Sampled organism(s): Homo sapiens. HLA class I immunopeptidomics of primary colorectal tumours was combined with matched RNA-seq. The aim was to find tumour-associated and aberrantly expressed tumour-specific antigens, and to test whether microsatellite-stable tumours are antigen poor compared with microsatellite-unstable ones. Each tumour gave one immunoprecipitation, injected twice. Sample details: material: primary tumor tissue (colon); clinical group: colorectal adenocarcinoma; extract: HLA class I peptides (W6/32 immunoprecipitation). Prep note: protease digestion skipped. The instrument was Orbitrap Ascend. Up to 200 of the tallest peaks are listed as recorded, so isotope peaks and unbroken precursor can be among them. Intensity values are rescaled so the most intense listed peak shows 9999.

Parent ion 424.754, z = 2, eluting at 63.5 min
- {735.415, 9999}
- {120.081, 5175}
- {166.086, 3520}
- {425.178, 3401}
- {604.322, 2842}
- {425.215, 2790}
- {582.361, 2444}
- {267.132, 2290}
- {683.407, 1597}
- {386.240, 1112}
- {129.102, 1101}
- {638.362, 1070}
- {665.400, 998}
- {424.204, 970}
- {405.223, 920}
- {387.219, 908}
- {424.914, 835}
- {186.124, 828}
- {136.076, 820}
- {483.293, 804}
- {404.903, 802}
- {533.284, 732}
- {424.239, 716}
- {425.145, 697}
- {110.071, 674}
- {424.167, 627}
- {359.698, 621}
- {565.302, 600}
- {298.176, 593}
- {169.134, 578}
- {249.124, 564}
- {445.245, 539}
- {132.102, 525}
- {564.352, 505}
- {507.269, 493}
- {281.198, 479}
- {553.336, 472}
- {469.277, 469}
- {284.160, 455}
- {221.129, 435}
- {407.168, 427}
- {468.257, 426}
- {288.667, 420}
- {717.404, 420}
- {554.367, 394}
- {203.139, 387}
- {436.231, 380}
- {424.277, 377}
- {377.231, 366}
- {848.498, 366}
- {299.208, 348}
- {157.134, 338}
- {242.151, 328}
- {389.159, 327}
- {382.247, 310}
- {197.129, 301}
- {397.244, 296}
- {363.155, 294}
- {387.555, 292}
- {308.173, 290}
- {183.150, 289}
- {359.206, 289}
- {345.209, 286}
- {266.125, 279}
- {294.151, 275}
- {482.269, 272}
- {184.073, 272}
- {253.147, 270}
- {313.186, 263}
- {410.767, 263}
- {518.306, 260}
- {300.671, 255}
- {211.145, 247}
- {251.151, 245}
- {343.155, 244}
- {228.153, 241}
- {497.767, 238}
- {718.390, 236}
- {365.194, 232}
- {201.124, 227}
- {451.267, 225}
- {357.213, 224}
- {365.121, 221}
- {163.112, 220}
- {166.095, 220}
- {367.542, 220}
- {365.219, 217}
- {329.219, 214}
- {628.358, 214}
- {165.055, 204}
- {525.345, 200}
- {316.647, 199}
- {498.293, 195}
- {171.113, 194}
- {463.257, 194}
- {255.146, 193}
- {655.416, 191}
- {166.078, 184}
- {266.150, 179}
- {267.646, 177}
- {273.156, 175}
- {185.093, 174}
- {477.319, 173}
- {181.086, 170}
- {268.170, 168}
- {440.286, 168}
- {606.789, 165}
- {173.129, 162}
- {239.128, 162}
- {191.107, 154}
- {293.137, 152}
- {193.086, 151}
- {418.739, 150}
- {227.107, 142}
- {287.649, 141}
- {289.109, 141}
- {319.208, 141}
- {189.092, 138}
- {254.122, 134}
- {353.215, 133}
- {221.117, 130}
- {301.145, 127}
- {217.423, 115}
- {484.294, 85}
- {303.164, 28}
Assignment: LPGLHQAL
P(correct): 99%
Chemical formula: C39H65N11O10
Intensity explained: 28%
Bonds covered: 6 of 7
Order not shown by the fragments: G3-L4
Peak identities: 735.415 y7 | 604.322 internal PGLHQA | 638.362 y6 | 405.223 internal PGLH | 533.284 internal PGLHQ | 110.071 imm H | 359.698 y7-NH3++ | 132.102 y1 | 468.257 y4 | 717.404 b7 | 203.139 y2 | 436.231 internal GLHQ | 848.498 p | 308.173 internal GLH | 183.150 a2 | 359.206 b7++ | 313.186 y3-H2O | 518.306 b5 | 211.145 b2 | 718.390 y7-NH3 | 628.358 b6-H2O